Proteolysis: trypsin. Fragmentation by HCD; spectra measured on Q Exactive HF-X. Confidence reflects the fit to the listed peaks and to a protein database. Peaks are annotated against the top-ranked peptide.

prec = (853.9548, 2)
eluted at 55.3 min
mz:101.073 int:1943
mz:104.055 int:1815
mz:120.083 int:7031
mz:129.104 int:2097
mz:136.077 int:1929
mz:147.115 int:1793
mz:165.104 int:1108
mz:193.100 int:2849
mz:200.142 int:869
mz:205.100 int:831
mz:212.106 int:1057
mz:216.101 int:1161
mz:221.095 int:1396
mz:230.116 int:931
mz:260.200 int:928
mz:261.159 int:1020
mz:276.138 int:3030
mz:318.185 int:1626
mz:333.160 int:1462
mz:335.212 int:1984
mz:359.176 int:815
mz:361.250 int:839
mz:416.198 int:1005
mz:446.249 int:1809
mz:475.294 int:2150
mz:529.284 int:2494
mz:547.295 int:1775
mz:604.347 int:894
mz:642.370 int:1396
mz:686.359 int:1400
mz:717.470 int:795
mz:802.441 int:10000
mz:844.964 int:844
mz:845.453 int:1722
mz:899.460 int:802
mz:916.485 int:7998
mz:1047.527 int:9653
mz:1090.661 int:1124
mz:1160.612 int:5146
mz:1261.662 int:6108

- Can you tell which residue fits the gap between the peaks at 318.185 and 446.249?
  The residue matching the gap of 128.064 is glutamine (Q), residue mass 128.059.

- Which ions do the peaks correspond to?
    147.12 y1+ +K
  260.20 y2+ +L
  361.25 y3+ +T
  475.29 y4+ +N
  802.44 y7+ +PTE
  916.49 y8+ +N
  1047.53 y9+ +M
  1160.61 y10+ +L
  1261.66 y11+ +T
  318.19 b3+ +LGF
  446.25 b4+ +Q
  547.30 b5+ +T
  129.10 y1-H2O+
  899.46 y8-NH3+
  686.36 y12-H2O++
  529.28 b5-H2O+
  642.37 b6-H2O+
  205.10 internal GF
  212.11 internal NP
  216.10 internal NT
  230.12 internal QT
  276.14 internal FQ
  333.16 internal GFQ
  101.07 imm Q
  104.06 imm M
  120.08 imm F

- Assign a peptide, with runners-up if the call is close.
    LGFQTLMNPTENTLK [almost certain, 99%]

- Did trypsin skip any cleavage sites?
  None.

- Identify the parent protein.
  Glutamate--cysteine ligase (KIJ12_06070, A0A9Q3SVV0, Leuconostoc gasicomitatum), residues 449 to 463; number of other genes with the same peptide: 1.

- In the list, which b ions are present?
  b3, b4 and b5.

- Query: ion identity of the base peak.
  The ion y7+ gives the peak at m/z 802.441; it corresponds to the last 7 residues (PTENTLK), charge 1+.